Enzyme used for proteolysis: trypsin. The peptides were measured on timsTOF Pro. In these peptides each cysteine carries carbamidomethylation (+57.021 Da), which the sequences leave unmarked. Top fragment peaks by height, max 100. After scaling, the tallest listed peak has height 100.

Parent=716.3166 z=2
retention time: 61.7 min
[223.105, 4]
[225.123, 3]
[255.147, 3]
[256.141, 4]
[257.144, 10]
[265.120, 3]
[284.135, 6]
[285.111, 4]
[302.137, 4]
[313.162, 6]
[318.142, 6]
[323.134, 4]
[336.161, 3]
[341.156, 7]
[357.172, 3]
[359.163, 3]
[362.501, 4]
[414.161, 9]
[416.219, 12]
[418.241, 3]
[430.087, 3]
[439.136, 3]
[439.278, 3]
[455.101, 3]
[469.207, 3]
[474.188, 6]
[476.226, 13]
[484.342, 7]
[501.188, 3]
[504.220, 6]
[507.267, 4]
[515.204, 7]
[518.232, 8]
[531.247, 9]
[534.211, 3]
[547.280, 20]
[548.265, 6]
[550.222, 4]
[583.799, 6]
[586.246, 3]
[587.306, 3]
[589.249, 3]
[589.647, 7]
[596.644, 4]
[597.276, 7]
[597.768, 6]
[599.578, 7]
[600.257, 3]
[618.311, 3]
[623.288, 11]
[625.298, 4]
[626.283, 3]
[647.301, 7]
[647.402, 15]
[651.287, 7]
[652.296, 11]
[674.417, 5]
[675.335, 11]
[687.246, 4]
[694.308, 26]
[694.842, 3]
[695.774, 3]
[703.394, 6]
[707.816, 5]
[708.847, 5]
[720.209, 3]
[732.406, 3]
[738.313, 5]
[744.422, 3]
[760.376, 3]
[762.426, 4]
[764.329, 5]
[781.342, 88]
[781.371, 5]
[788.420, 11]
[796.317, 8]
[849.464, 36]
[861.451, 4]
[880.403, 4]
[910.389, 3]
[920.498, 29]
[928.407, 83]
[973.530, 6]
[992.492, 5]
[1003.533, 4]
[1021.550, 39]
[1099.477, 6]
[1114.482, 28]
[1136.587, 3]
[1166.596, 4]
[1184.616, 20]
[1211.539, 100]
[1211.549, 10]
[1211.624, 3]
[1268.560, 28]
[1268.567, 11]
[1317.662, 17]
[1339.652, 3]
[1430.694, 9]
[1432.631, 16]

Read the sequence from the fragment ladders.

Precursor: m/z 716.3166; charge: 2+; neutral mass: 1430.619 Da.

Take water plus a proton (19.018) as the start and read the y series from the C-terminus:
y? 416.219: +397.201 = a stretch that the mass alone does not identify
y? 531.247: +115.028 = D
y? 694.308: +163.061 = Y
y? 781.342: +87.034 = S
y? 928.407: +147.065 = F
y? 1114.482: +186.075 = W
y? 1211.549: +97.067 = P
y? 1268.567: +57.018 = G
End of the y ladder to MH+: 163.06 = Y

b ladder, starting at 1.007 for a proton, read from the N-terminus:
b? 318.142: +317.135 = tentatively M + W, order unknown
b? 504.220: +186.078 = W
b? 651.287: +147.067 = F
b? 738.313: +87.026 = S

These singly charged ions give only part of the sequence: YGPWFSYD[gap 397.201].

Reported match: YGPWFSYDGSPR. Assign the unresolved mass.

The gap of 397.201 is GSPR, calculated 397.207.
Total: 1430.626 Da calculated, 1430.619 Da from the precursor.

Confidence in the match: almost certain
Explained peaks: y_7 at 781.342, y_8 at 928.407, y_9 at 1114.482, y_6 at 694.308, a_4 at 476.226, y_4 at 416.219, a_5 at 623.288, y_11 at 1268.567, y_10 at 1211.549, y_5 at 531.247, int PWFS at 518.232, int GPW at 341.156, b_5 at 651.287, b_3 at 318.142, b_4 at 504.220, b_6 at 738.313, y_8-18 at 910.389, y_2-17 at 255.147